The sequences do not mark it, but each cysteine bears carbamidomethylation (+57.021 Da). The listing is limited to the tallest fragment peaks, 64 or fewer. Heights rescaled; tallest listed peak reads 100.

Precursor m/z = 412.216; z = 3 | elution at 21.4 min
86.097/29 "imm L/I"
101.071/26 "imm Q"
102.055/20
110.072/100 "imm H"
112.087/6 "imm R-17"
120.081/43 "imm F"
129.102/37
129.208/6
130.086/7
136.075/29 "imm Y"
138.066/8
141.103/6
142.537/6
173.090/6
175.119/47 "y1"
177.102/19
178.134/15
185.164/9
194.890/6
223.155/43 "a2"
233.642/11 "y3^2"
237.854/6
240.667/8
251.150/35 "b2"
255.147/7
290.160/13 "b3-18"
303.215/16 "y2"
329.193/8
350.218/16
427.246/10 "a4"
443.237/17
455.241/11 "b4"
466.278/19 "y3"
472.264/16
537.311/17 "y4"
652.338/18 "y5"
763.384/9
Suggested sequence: HIGFQDAYKR
Estimated confidence: 99%
Chemical formula: C56H83N17O15
Share of listed intensity explained: 67%
Neutral mass: 1233.626 Da
Stretches of unproven order: H1-I2, G3-F4

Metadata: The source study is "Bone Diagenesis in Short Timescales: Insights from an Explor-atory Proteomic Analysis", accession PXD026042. Organism of origin: Rattus rattus. Bone decalcified in 10% formic acid; the insoluble pellet was extracted with guanidine hydrochloride, buffer-exchanged, reduced, alkylated, trypsin-digested and C18-desalted; nanoLC-MS/MS on a Q Exactive Plus with a top-10 DDA method. Proteolytic enzyme: trypsin.